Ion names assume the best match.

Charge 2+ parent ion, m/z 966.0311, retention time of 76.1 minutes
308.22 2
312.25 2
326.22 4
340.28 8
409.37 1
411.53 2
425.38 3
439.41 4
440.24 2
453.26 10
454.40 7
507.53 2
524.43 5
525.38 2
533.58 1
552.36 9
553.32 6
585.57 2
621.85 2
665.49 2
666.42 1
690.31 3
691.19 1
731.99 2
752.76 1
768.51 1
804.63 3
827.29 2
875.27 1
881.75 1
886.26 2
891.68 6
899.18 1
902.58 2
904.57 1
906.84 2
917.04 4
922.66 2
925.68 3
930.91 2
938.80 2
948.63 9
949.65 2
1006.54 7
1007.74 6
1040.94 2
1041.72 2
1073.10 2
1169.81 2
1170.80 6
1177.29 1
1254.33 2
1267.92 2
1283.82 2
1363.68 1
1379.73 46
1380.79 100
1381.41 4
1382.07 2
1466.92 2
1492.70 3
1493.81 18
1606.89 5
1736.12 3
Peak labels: b3-H2O (308.22), b3 (326.22), b4 (439.41), b4 isotope (440.24), a5 (524.43), b5 (552.36), y11++ (690.31), y7 (891.68), b8 (925.68), y8 (1006.54), y11 (1379.73), b12 (1380.79)
Peptide: VPEILPLYDILNEFQK
Reliability: 99%
Modifications: none; Molecular formula: C92H143N19O26; Monoisotopic mass: 1930.0452 Da; Error: +1.3 ppm; Backbone bonds with an ion: 6 of 15; Neutral mass: 1930.048 Da; Order not shown by the fragments: V1-E3, P6-Y8, I10-N12, E13-K16

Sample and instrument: This sample is of Arabidopsis thaliana origin. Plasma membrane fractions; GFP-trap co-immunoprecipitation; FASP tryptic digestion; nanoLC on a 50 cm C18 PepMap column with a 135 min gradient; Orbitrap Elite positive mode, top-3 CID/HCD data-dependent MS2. The sample: material: plasma membrane fraction, GFP-trap co-immunoprecipitate. The enzyme used for digestion was trypsin. Fragment spectra were generated by CID and measured on LTQ Orbitrap Elite. Fragments were measured at unit resolution, so match them within 0.5 m/z.